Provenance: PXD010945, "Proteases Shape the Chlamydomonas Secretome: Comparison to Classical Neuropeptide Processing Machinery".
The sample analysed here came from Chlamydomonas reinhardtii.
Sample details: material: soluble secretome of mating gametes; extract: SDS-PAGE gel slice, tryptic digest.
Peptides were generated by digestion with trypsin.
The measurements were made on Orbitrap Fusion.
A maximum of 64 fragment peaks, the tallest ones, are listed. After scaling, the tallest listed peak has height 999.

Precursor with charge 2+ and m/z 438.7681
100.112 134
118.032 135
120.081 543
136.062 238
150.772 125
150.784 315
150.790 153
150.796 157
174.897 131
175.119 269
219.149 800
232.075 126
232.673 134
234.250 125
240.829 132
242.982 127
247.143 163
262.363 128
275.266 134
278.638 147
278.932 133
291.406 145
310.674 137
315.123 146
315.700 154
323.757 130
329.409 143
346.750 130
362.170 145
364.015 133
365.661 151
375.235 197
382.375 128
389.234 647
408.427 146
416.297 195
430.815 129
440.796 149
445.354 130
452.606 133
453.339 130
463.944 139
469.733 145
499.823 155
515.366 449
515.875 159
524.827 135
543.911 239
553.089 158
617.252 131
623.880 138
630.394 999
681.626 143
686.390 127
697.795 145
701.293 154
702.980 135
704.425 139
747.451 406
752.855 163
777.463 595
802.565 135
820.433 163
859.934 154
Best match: VFDVLKR 0.99
Mods: none; Formula: C41H69N11O10; Theoretical neutral mass: 875.5229 Da; Mass error: -1.4 ppm; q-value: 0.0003; Stretches of unproven order: L5-K6
Assignments: 120.08 imm. F, 175.12 y1, 219.15 a2, 247.14 b2, 315.70 y5^2+, 362.17 b3, 389.23 y6^2+, 416.30 y3, 515.37 y4, 630.39 y5, 777.46 y6